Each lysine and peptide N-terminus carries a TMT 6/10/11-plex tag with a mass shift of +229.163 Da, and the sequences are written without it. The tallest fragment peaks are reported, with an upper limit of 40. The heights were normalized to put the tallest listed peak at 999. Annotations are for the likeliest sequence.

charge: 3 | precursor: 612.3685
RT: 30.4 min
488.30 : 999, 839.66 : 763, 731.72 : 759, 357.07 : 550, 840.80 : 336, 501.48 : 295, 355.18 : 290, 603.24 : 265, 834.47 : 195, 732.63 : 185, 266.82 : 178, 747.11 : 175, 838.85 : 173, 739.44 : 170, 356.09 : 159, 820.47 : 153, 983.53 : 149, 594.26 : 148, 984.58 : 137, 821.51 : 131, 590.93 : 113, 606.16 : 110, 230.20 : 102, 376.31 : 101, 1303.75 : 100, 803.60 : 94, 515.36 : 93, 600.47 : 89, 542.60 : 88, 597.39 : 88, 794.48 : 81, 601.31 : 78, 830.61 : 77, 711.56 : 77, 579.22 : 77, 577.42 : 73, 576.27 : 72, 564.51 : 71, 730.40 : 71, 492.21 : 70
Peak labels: 266.82 [y2(2+)] | 376.31 [y1] | 501.48 [y6(2+)] | 515.36 [y2-NH3] | 577.42 [b3] | 711.56 [y9(2+)] | 730.40 [b10(2+)] | 747.11 [y10(2+)] | 834.47 [b5] | 1303.75 [b9]
Suggested sequence: LAYQELQIDRK (0.99)
Formula: C77[13C]8H141N19[15N]2O23
Precursor mass error: +6.4 ppm
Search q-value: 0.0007
Taxon: Homo sapiens
Neutral mass: 1834.084 Da
Order not fixed by the main ion series: Q4-E5, L6-D9

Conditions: The material is from Homo sapiens. For digestion, trypsin was used. Precursors were fragmented using CID; instrument: Orbitrap Fusion Lumos. Fragments were measured at unit resolution, so match them within 0.5 m/z.